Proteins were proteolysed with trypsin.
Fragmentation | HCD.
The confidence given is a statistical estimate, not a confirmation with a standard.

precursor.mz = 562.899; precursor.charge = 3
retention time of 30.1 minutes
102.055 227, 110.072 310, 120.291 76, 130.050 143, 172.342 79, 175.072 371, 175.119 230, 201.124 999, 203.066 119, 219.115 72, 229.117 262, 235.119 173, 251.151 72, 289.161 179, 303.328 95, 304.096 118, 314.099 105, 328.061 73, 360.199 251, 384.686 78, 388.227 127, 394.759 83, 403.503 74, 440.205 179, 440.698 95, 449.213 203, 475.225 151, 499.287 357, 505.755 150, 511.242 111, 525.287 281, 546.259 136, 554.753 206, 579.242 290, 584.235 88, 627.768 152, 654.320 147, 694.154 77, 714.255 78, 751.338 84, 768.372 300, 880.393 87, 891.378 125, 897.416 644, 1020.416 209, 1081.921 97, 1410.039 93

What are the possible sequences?
DSETPHEDTEADANR, 0.99

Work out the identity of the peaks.
y1 (175.119); y2 (289.161); y3 (360.199); y4 (475.225); y5 (546.259); y8 (891.378); y9 (1020.416); y10^2 (579.242); y11^2 (627.768); b2 (203.066); b3-18 (314.099); a2 (175.072); Imm-E (102.055); Imm-H (110.072)
Probable second peptide in the scan: DIENEHVNR [z=2] - b2 (229.117); y3 (388.227); y4 (525.287); y6 (768.372); y7 (897.416)